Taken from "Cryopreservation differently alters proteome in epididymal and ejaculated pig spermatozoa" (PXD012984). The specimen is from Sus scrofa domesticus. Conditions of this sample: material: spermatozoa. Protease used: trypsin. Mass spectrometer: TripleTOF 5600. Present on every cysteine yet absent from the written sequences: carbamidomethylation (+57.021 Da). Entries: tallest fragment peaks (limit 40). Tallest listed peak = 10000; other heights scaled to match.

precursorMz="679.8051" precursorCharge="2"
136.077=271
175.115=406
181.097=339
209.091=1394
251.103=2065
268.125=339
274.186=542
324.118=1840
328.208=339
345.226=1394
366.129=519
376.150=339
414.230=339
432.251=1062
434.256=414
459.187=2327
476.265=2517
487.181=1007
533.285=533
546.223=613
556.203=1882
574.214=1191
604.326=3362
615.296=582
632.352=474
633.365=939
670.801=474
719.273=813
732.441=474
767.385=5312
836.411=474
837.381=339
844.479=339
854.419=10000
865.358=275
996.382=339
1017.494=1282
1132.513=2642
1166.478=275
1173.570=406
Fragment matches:
* 274.186 = y2
* 345.226 = y3
* 476.265 = y4
* 604.326 = y5
* 767.385 = y6
* 854.419 = y7
* 1017.494 = y8
* 1132.513 = y9
* 615.296 = y10++
* 836.411 = y7-H2O
* 837.381 = y7-NH3
* 209.091 = b2-H2O
* 324.118 = b3-H2O
* 487.181 = b4-H2O
* 574.214 = b5-H2O
* 996.382 = b8-H2O
* 1166.478 = b10-H2O
* 670.801 = p-H2O++
* 251.103 = internal YS
* 366.129 = internal DYS
* 376.150 = internal PDY
* 136.077 = Imm-Y
Interpretation: EPDYSYQMAVR
Estimated confidence: confident, 99%
PTMs: none
Chemical formula: C59H87N15O20S
Calculated monoisotopic mass: 1357.5973 Da
Precursor error: -1.2 ppm
Explained intensity: 76%
Backbone bonds with an ion: 9 of 10
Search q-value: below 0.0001